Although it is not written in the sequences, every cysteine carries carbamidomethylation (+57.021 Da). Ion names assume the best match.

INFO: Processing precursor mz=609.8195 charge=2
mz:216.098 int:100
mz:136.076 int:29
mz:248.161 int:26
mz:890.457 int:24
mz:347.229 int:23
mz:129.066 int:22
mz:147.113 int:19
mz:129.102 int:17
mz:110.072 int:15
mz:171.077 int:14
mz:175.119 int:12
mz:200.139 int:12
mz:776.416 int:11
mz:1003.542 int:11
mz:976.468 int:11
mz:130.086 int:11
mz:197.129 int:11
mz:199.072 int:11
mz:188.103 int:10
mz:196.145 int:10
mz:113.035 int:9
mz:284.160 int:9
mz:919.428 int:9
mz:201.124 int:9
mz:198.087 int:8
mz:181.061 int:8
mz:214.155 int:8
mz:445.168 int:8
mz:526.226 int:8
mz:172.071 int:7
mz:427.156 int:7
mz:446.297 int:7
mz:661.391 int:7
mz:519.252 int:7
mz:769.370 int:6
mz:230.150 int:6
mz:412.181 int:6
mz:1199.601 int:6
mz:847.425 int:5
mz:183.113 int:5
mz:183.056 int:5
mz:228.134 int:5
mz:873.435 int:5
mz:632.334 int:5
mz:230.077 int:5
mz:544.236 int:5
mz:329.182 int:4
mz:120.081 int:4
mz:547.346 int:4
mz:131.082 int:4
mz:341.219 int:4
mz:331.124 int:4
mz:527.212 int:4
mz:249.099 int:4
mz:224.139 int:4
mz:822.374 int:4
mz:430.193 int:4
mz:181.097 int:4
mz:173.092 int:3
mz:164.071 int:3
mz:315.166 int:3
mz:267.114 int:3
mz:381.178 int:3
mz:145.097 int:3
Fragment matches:
m/z 129.10: y1-H2O
m/z 130.09: y1-NH3
m/z 147.11: y1
m/z 183.11: int TV-H2O
m/z 188.10: a2
m/z 198.09: b2-H2O
m/z 199.07: b2-NH3
m/z 200.14: int NI-CO
m/z 201.12: int TV
m/z 216.10: b2
m/z 228.13: int NI
m/z 230.08: int ND
m/z 230.15: y2-H2O
m/z 248.16: y2
m/z 315.17: int NTV
m/z 329.18: b3
m/z 331.12: int DNT
m/z 347.23: y3
m/z 430.19: int DNTV
m/z 445.17: int NDNT
m/z 446.30: y4
m/z 547.35: y5
m/z 661.39: y6
m/z 776.42: y7
m/z 873.44: y8-NH3
m/z 890.46: y8
m/z 1003.54: y9
Rank 1: TNINDNTVVTK
P(correct): 0.99
Calculated monoisotopic mass: 1217.6252 Da | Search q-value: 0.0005

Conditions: The study covers Spodoptera frugiperda and Trichoplusia ni. Sample details: strain: Sf21; material: cells; extract: tryptic peptides, high pH reversed-phase prefractionated; method: MaxQuant Andromeda peak list, HCD FTMS. enzyme=trypsin. Charge deconvolution was applied to those fragments whose charge was readable.